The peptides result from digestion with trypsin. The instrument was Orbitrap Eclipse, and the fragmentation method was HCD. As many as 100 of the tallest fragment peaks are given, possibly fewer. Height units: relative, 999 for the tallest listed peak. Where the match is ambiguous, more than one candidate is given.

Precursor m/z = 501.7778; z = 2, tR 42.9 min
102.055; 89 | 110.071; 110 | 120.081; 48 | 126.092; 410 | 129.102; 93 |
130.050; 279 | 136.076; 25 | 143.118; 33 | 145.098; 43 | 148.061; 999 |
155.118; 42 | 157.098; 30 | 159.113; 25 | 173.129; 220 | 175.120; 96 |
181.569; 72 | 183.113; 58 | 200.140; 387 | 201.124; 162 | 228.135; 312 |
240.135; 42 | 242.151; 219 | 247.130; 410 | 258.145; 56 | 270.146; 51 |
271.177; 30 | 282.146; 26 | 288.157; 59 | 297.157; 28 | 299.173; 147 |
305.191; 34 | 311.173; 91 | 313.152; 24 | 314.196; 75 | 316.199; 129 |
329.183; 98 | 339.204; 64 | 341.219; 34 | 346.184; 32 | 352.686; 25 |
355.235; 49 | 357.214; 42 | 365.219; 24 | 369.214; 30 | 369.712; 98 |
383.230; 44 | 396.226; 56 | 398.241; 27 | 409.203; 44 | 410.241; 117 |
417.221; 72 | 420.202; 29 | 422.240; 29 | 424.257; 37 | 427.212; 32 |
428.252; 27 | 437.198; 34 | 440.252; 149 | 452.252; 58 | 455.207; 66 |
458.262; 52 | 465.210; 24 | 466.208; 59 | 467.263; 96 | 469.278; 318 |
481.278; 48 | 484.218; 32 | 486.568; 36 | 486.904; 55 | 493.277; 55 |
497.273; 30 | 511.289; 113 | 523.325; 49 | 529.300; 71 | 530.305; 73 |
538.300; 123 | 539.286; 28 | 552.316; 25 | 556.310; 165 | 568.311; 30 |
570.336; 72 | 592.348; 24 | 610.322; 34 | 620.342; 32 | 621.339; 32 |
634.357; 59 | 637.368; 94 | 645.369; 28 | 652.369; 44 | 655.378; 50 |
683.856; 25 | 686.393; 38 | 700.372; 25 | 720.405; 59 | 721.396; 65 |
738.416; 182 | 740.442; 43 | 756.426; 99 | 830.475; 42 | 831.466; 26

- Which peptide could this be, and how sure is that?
  NLAK(+42.01)SVTVE
Probability: 99%
Alternative assignments: none close

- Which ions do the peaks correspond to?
  y1 = 148.06, y2 = 247.13, b2 = 228.14, b3 = 299.17, b4 = 469.28, b5 = 556.31, b6 = 655.38, b7 = 756.43, b8++ = 428.25, y1-H2O = 130.05, b3-NH3 = 282.15, b4-NH3 = 452.25, b5-H2O = 538.30, b5-NH3 = 539.29, b5-NH3++ = 270.15, b6-H2O = 637.37, b7-H2O = 738.42, b7-H2O++ = 369.71, a2 = 200.14, a3 = 271.18, int VT-CO = 173.13, int VT-H2O = 183.11, int VT = 201.12, int K(+42.01)S-H2O = 240.14, int AK(+42.01) = 242.15, int K(+42.01)S = 258.15, int SVT = 288.16, int AK(+42.01)S-H2O = 311.17, int AK(+42.01)S = 329.18, int K(+42.01)SV-H2O = 339.20, int LAK(+42.01) = 355.24, int K(+42.01)SV = 357.21, int K(+42.01)SVT = 458.26, E immonium = 102.06, K(ac)-NH3 immonium = 126.09, K(ac) immonium = 143.12

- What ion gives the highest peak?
  m/z: 148.061 | Ion: y1 | Description: the last residue (E), charge 1+